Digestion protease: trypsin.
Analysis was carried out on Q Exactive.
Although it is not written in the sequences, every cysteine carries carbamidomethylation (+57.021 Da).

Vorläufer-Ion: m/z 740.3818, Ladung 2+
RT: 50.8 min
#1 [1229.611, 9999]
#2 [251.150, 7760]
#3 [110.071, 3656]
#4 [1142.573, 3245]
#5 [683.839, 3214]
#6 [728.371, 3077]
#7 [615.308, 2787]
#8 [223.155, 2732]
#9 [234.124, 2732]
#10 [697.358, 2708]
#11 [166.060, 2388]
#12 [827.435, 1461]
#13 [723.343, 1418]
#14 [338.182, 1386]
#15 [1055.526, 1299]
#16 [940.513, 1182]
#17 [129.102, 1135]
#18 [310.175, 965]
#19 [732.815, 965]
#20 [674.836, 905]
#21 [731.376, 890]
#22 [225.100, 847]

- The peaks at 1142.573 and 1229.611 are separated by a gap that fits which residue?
  The distance between the peaks is 87.038, which fits the residue mass of serine (S), 87.032.

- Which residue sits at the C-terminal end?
  That is arginine (R).

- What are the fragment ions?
  110.071 (imm H), 223.155 (a2), 225.100 (int. HS), 251.150 (b2), 338.182 (b3), 615.308 (y11²⁺), 674.836 (y12-H2O²⁺), 683.839 (y12²⁺), 728.371 (y6), 731.376 (prec-H2O²⁺), 827.435 (y7), 940.513 (y8), 1142.573 (y10), 1229.611 (y11)

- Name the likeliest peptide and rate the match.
  LHSSDLVHETVSR (0.99)